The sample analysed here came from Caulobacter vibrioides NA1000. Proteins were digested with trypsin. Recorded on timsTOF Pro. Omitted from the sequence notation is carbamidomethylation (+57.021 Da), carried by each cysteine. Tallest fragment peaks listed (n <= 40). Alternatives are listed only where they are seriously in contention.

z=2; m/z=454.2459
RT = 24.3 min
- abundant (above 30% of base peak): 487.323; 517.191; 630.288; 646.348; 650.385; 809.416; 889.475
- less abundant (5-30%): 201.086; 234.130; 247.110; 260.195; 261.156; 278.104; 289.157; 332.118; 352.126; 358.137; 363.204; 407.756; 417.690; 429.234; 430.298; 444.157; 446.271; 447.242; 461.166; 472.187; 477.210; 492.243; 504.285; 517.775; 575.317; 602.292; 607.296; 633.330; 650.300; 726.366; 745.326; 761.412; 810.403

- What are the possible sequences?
  1. QEYGGLIK [0.98]

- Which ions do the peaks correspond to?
  y2 260.195; y4 430.298; b4-NH3 461.166; y5 487.323; b6-H2O 630.288; y6 650.385; y7-H2O 761.412

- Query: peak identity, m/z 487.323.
  The signal at m/z 487.323 is annotated y5: the last 5 residues (GGLIK), charge 1+.

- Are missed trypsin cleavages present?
  The peptide contains none.

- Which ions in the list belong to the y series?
  y2, y4, y5 and y6.

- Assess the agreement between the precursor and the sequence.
  Theory gives m/z 454.2478; the error is then -4.2 ppm.